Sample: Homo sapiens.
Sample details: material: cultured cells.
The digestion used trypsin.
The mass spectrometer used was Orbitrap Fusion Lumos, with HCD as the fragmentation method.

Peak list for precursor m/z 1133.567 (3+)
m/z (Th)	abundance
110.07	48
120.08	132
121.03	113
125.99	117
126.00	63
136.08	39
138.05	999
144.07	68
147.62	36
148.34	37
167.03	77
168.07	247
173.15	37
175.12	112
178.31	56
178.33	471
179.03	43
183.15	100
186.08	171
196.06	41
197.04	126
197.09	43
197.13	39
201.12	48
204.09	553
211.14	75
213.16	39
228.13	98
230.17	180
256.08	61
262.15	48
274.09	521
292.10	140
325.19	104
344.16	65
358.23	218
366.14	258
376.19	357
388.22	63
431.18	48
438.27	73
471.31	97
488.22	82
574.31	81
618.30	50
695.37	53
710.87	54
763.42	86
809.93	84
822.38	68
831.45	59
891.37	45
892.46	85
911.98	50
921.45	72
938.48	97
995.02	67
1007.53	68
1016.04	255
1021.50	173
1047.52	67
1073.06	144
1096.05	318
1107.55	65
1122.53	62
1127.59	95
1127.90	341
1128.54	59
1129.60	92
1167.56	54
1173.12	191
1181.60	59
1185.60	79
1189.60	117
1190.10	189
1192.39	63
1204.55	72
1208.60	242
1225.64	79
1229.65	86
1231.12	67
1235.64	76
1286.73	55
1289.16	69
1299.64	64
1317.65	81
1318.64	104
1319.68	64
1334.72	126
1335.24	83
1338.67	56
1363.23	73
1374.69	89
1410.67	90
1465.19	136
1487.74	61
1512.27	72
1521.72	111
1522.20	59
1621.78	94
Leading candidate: (tmt)-QLYEEEIRELQSQISDTSVVLSMDNSR, 99%
Mods: a TMT 6/10/11-plex tag on the N-terminus
Share of listed intensity explained: 29%
Cleavages seen: 15 of 26
Protein's organism: Homo sapiens
Neutral mass: 3397.679 Da
Order not shown by the fragments: Y3-E4, I7-Q13, S15-D16, L21-D24
Annotated peaks:
136.08  imm Y
175.12  y1
230.17  intact tag
262.15  y2
358.23  b1
376.19  y3
471.31  b2
763.42  b4
822.38  y7
892.46  b5
921.45  y8
938.48  b13++
995.02  b14++
1021.50  b6
1096.05  b16++
1107.55  y10
1127.90  parent-NH3+++
1181.60  b18-NH3++
1189.60  y21++
1190.10  b18++
1208.60  y11
1231.12  b19-NH3++
1289.16  b20++
1318.64  y23++
1410.67  y13
1512.27  b24++